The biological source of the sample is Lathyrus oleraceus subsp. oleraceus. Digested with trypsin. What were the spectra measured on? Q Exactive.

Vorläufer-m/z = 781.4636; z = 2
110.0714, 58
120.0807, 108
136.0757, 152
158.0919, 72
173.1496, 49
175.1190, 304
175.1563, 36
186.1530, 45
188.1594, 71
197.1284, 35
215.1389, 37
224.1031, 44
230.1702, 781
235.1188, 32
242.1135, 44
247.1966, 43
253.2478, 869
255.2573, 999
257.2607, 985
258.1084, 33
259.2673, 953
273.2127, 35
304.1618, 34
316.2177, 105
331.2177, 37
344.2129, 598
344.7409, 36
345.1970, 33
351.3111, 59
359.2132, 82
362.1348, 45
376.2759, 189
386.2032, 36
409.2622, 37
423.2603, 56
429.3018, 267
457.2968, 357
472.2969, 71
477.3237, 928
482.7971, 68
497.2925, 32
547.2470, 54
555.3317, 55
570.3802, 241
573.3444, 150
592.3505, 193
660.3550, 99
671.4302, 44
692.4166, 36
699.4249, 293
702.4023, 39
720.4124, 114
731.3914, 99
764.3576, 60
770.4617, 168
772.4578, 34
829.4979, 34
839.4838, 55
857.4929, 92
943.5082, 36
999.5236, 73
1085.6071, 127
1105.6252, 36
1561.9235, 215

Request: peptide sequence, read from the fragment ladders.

The neutral mass is 1560.913 Da for the 2+ precursor at m/z 781.4636.

y series, C-terminal residue first, counted from water plus a proton (19.018):
y1 376.2759: +357.2581 = K(+229.16)
y2 477.3237: +101.0478 = T
y3 592.3505: +115.0268 = perhaps D
y? 1105.6252: +513.2747 = an unread stretch
The last y ion falls 456.29 short of MH+, which corresponds to perhaps A + R, or L/I + N, or Q + V, after taking off the terminal +229.16 (order unknown)

In the b series, reading runs from the N-terminus and begins at a proton (1.007):
b1 344.2129: +343.2056 = N with the terminal +229.16
b2 457.2968: +113.0839 = L/I
b3 570.3802: +113.0834 = L/I
b4 699.4249: +129.0447 = E
b5 770.4617: +71.0368 = A
b6 857.4929: +87.0312 = S
b8 1085.6071: +228.1142 = perhaps D + L/I, or E + V (order unknown)
Step from the final b ion to the whole peptide (MH+ - H2O): 458.30 = perhaps K(+229.16) + T (order unknown)

Given the precursor mass, the b ion at 857.4929 and the y ion at 592.3505 break bonds that are 113.08 apart: L/I

Partial sequence: (tmt)-NLLEASL(115.0268 Da)TK(tmt). Read L as L or I.

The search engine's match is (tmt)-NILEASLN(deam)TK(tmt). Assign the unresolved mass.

N(deam) weighs 115.027, for the gap of 115.0268.
Calculated mass 1560.913 Da; observed 1560.913 Da.

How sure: very strong, 99%
Matched peaks:
cleaved tag: 230.17
a1: 316.22
b1: 344.21
y1: 376.28
a2: 429.30
b2: 457.30
y2: 477.32
b3: 570.38
y3: 592.35
a4: 671.43
b4: 699.42
b5: 770.46
p-H2O(2+): 772.46
a6: 829.50
b6-H2O: 839.48
b6: 857.49
b8: 1085.61
y8: 1105.63
p: 1561.92